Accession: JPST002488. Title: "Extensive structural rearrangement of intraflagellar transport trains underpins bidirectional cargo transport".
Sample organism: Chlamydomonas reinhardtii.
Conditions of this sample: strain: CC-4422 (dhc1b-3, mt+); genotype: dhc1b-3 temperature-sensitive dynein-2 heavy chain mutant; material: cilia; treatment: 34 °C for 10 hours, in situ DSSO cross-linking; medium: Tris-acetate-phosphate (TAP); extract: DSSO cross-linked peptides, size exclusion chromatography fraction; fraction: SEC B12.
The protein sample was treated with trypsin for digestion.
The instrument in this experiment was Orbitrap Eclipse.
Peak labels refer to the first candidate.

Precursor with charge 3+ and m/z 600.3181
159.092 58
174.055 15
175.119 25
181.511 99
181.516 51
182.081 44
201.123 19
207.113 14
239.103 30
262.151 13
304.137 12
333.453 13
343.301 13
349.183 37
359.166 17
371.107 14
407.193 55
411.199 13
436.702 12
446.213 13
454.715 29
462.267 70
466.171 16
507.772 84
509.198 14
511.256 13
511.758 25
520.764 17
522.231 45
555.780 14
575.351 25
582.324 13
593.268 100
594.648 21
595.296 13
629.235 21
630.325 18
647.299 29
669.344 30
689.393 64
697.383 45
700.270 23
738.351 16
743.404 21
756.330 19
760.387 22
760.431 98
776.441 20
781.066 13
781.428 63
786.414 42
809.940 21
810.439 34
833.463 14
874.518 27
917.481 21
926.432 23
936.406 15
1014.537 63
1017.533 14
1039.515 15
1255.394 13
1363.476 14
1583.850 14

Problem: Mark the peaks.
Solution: 760.431 y7; 462.267 y4; 689.393 y6; 349.183 y3; 669.344 b13++; 454.715 b9-H2O++; 575.351 y5; 175.119 y1; 926.432 b9; 594.648 prec-NH3+++; 743.404 y7-NH3; 738.351 b7; 1039.515 b10; 1583.850 y15; 555.780 b11++; 262.151 y2; 411.199 b8-H2O++; 511.256 b10-H2O++

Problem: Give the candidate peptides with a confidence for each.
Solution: SQAHSLNTSIANLISSR, firm, 99%